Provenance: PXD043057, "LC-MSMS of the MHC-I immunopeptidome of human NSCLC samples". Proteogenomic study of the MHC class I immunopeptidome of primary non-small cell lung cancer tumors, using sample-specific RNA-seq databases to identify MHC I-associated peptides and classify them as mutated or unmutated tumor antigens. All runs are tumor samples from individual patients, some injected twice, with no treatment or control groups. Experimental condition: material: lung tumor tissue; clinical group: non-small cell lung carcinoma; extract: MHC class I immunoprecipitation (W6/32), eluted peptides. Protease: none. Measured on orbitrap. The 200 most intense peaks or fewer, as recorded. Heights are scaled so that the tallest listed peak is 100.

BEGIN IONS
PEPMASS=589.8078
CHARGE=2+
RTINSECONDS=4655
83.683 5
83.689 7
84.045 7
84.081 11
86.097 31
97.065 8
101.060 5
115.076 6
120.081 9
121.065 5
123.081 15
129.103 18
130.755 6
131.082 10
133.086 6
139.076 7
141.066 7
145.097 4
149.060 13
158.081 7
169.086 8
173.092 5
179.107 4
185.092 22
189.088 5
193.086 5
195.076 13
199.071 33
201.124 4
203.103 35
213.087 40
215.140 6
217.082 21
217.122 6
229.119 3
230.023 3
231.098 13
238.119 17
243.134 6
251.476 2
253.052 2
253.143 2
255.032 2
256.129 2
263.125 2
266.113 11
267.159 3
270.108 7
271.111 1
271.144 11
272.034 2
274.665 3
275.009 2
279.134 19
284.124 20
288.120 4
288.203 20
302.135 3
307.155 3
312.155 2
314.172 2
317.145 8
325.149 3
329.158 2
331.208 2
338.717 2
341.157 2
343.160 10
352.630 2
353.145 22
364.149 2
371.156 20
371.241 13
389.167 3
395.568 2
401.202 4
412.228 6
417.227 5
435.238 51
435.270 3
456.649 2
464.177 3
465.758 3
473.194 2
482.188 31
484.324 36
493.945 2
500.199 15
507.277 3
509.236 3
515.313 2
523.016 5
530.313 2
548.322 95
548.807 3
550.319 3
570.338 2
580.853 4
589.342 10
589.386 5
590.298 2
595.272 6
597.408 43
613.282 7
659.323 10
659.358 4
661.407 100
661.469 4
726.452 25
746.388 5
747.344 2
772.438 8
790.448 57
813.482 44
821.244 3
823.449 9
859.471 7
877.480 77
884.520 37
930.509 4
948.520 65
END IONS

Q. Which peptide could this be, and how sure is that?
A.
#1 ETASELLM[+15.9949]RL (99%)

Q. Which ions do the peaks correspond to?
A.
84.045 → immonium E-H2O
86.097 → immonium L/I
145.097 → internal TA-CO
173.092 → internal TA
189.088 → internal SE-CO
199.071 → internal SE-H2O
203.103 → a2
213.087 → b2-H2O
215.140 → internal EL-CO
217.082 → internal SE
231.098 → b2
243.134 → internal EL
270.108 → internal ASE-H2O
271.111 → internal ASE-H2O iso1
284.124 → b3-H2O
288.120 → internal ASE
288.203 → y2
302.135 → b3
331.208 → y5^2+
371.156 → b4-H2O
371.241 → y3-CH4SO
389.167 → b4
401.202 → internal ASEL
417.227 → y3-H2O
435.238 → y3
465.758 → y8-H2O^2+
484.324 → y4-CH4SO
500.199 → b5-H2O
530.313 → y4-H2O
548.322 → y4
597.408 → y5-CH4SO
613.282 → b6-H2O
661.407 → y5
726.452 → y6-CH4SO
772.438 → y6-H2O
790.448 → y6
813.482 → y7-CH4SO
859.471 → y7-H2O
877.480 → y7
884.520 → y8-CH4SO
930.509 → y8-H2O
948.520 → y8

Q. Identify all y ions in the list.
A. y2, y3, y4, y5, y6, y7 and y8.